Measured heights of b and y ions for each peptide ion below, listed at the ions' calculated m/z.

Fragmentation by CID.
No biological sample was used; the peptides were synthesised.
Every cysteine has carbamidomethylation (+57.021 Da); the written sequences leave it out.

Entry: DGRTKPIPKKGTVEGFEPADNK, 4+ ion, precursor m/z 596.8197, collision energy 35
173.056 [2] <b2>
186.771 [2] <b5 3+>
215.606 [1] <b4 2+>
219.122 [1] <b6 3+>
224.114 [1] <y4 2+>
261.156 [106] <y2>
272.640 [87] <y5 2+>
279.653 [2] <b5 2+>
289.168 [1] <b8 3+>
328.180 [22] <b6 2+>
329.157 [11] <b3>
337.161 [5] <y6 2+>
374.565 [5] <b10 3+>
376.183 [42] <y3>
384.722 [181] <b7 2+>
393.572 [3] <b11 3+>
410.695 [9] <y7 2+>
427.254 [9] <b12 3+>
430.204 [12] <b4>
433.248 [10] <b8 2+>
439.206 [9] <y8 2+>
447.220 [38] <y4>
460.277 [52] <b13 3+>
497.296 [39] <b9 2+>
503.291 [149] <b14 3+>
503.727 [149] <y9 2+>
507.263 [25] <y14 3+>
522.298 [107] <b15 3+>
539.614 [24] <y15 3+>
544.273 [638] <y5>
558.299 [87] <b5>
561.343 [16] <b10 2+>
577.309 [39] <y16 3+>
589.854 [8] <b11 2+>
609.660 [21] <y17 3+>
614.335 [999] <b17 3+>
632.296 [17] <y12 2+>
640.378 [18] <b12 2+>
646.686 [49] <b18 3+>
652.358 [6] <y18 3+>
655.352 [77] <b6>
670.365 [80] <b19 3+>
673.315 [122] <y6>
686.041 [18] <y19 3+>
689.912 [123] <b13 2+>
696.344 [17] <y13 2+>
708.708 [433] <b20 3+>
738.074 [12] <y20 3+>
746.722 [78] <b21 3+>
754.433 [159] <b14 2+>
757.081 [53] <y21 3+>
760.391 [12] <y14 2+>
768.436 [97] <b7>
782.944 [89] <b15 2+>
808.918 [202] <y15 2+>
820.384 [38] <y7>
856.478 [110] <b16 2+>
865.460 [6] <y16 2+>
865.489 [6] <b8>
877.405 [91] <y8>
913.986 [15] <y17 2+>
920.999 [277] <b17 2+>
969.526 [2] <b18 2+>
978.033 [4] <y18 2+>
993.584 [2] <b9>
1005.044 [2] <b19 2+>
1006.448 [21] <y9>
1028.557 [12] <y19 2+>
1062.558 [1] <b20 2+>
1105.516 [1] <y10>
1106.608 [1] <y20 2+>
1121.679 [1] <b10>
1178.700 [1] <b11>
1206.564 [1] <y11>
1263.585 [1] <y12>
1391.680 [1] <y13>

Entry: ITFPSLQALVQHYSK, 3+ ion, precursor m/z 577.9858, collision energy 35
199.108 [1] <y3 2+>
215.139 [244] <b2>
234.145 [8] <y2>
267.637 [4] <y4 2+>
362.207 [14] <b3>
381.201 [8] <y6 2+>
397.208 [15] <y3>
437.743 [8] <y7 2+>
459.260 [6] <b4>
473.261 [9] <y8 2+>
534.267 [15] <y4>
537.291 [3] <y9 2+>
593.833 [9] <y10 2+>
637.349 [64] <y11 2+>
659.376 [3] <b6>
662.326 [26] <y5>
668.375 [7] <b12 2+>
685.875 [999] <y12 2+>
749.906 [2] <b13 2+>
761.394 [77] <y6>
787.435 [4] <b7>
793.422 [5] <b14 2+>
809.933 [910] <y14 2+>
858.472 [6] <b8>
874.478 [10] <y7>
945.515 [11] <y8>
971.556 [7] <b9>
1070.625 [1] <b10>
1073.574 [2] <y9>
1186.658 [1] <y10>
1198.683 [1] <b11>
1370.743 [1] <y12>

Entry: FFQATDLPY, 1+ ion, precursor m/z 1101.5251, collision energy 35
392.218 [5] <y3>
423.203 [17] <b3>
494.240 [20] <b4>
507.245 [1] <y4>
595.287 [20] <b5>
608.293 [5] <y5>
679.330 [11] <y6>
710.314 [85] <b6>
807.388 [35] <y7>
823.398 [999] <b7>
920.451 [193] <b8>
954.457 [1] <y8>